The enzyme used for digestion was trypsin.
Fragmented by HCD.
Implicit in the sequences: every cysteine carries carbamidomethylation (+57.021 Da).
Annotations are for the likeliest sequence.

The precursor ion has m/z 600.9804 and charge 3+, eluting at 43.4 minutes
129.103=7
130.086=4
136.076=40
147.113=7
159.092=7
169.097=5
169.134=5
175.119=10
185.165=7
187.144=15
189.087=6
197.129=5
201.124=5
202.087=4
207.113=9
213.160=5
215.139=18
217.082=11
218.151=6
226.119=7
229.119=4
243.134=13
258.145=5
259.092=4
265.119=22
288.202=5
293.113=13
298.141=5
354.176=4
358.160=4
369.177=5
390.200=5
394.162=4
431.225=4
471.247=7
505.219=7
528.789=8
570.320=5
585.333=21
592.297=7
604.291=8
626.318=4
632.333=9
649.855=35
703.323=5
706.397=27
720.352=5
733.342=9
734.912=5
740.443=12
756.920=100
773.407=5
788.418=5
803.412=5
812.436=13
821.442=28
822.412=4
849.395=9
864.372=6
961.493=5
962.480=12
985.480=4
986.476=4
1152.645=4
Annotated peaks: b2 = 215.14 | a2 = 187.14 | y1-H2O = 129.10 | y1 = 147.11 | y8 = 961.49 | b2-H2O = 197.13 | y2-H2O = 258.15 | b7-H2O = 626.32 | y1-NH3 = 130.09
Best match: TLGTEAAPVTNEDLLEK
Estimated confidence: toss-up
Precursor neutral mass: 1799.919 Da
Apparently also in the isolation window: IVEEVPAEAMEVDGDAK (3+, m/z 601.29): b2 = 213.16 | y2 = 218.15 | y4 = 390.20 | b4 = 471.25 | y6 = 604.29 | y8 = 864.37